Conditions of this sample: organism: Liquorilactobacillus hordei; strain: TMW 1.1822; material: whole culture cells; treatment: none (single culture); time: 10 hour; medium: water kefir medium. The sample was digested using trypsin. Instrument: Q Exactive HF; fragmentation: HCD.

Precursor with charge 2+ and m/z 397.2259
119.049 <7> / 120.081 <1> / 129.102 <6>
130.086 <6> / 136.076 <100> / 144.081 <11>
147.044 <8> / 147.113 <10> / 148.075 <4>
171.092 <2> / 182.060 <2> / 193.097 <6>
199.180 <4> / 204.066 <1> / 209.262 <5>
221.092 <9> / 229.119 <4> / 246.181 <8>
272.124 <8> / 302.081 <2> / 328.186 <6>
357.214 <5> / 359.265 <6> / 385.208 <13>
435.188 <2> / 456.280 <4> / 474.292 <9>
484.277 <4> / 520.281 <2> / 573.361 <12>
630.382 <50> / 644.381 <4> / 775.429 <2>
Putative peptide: YGVDLVK
ID confidence: 99%
Alternatives: -
Formula: C37H60N8O11; Share of listed intensity explained: 80%; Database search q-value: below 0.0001; Protein: Chaperone protein ClpB (clpB, A0A3Q8CCA7); Order taken from the database: none
Peaks accounted for:
119.049 <7> <?> / 120.081 <1> <?> / 129.102 <6> <y1-18>
130.086 <6> <y1-17> / 136.076 <100> <imm(Y)> / 144.081 <11> <?>
147.044 <8> <?> / 147.113 <10> <y1> / 148.075 <4> <?>
171.092 <2> <?> / 182.060 <2> <?> / 193.097 <6> <a2>
199.180 <4> <?> / 204.066 <1> <?> / 209.262 <5> <?>
221.092 <9> <b2> / 229.119 <4> <int DL> / 246.181 <8> <y2>
272.124 <8> <int GVD> / 302.081 <2> <?> / 328.186 <6> <int VDL>
357.214 <5> <?> / 359.265 <6> <y3> / 385.208 <13> <int GVDL>
435.188 <2> <b4> / 456.280 <4> <y4-18> / 474.292 <9> <y4>
484.277 <4> <?> / 520.281 <2> <?> / 573.361 <12> <y5>
630.382 <50> <y6> / 644.381 <4> <?> / 775.429 <2> <?>